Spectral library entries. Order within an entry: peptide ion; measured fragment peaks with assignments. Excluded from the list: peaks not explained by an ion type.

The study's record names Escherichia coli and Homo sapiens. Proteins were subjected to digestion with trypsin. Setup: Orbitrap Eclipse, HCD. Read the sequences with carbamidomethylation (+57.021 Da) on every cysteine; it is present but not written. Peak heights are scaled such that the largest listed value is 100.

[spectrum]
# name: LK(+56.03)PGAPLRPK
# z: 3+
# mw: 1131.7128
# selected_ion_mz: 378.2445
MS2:
84.081 [71%] immonium K-NH3
86.096 [65%] immonium L/I
112.087 [7%] immonium R-NH3
129.102 [100%] y1-H2O
130.086 [16%] y1-NH3
147.113 [19%] y1
226.118 [39%] PGA internal
226.155 [5%] y2-H2O
244.166 [13%] y2
281.186 [12%] b2-NH3
282.182 [5%] APL internal
298.212 [35%] b2
305.705 [29%] y5^2
339.203 [7%] K(+56.03)PG internal
341.223 [4%] y6^2
367.245 [21%] PLR internal
383.240 [7%] y3-NH3
400.267 [11%] y3
418.260 [17%] y8^2
452.287 [9%] b4
513.351 [32%] y4
593.376 [12%] y5-NH3
610.403 [90%] y5
681.440 [23%] y6
721.435 [7%] y7-NH3
738.461 [95%] y7
835.513 [7%] y8
How sure: fairly high

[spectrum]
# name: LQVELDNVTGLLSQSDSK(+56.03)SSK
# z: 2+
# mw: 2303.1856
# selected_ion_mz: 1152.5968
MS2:
129.102 [18%] y1-H2O
225.123 [17%] b2-NH3
242.149 [100%] b2
254.150 [20%] TGL-H2O internal
272.159 [15%] TGL internal
321.176 [24%] y3
341.218 [47%] b3
342.202 [16%] VEL internal
453.233 [14%] b4-NH3
470.261 [34%] b4
505.297 [20%] y4
592.330 [41%] y5
707.357 [21%] y6
794.392 [48%] y7
911.491 [14%] b8
922.449 [22%] y8
1009.478 [83%] y9
1122.564 [56%] y10
1143.591 [18%] prec-H2O^2
1144.091 [37%] prec-NH3^2
1235.647 [14%] y11
1292.667 [64%] y12
1375.695 [18%] y13-H2O
1393.718 [92%] y13
1394.719 [97%] y13 13C
1492.782 [15%] y14
1493.780 [20%] b14-NH3
1721.856 [17%] y16
How sure: fairly high